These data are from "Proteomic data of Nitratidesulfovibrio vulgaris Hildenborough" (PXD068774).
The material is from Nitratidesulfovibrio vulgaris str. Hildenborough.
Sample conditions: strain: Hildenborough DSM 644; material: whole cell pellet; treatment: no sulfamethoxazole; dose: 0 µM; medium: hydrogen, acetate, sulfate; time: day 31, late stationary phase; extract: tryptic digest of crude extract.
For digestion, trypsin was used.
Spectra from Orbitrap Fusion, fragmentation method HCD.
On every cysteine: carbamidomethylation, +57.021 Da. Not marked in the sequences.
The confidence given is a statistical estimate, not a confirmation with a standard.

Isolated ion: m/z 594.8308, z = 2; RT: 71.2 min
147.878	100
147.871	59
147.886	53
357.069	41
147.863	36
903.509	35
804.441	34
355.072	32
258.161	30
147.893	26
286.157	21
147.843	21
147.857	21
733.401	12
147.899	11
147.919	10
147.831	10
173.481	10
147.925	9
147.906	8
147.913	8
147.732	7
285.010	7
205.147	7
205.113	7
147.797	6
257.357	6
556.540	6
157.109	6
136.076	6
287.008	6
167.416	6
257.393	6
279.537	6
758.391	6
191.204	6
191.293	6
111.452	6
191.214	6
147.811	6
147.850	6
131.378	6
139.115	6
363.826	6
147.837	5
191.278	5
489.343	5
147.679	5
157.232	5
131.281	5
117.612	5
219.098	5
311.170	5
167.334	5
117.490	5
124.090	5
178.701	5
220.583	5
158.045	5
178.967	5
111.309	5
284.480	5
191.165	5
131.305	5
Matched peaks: 733.40 (y7) | 804.44 (y8 +A) | 903.51 (y9 +V) | 286.16 (b2 +WV) | 157.11 (y1-H2O) | 258.16 (a2)
Proposed peptide: WVVAFSGAPVR
How sure: probable
PTMs: none
Chemical formula: C57H85N15O13
Calculated mass: 1187.6451 Da
Precursor error: +1.6 ppm
Share of listed intensity explained: 17%
Source protein: Heptosyltransferase family protein (DVU_0998, Q72DD1)
Organism: Nitratidesulfovibrio vulgaris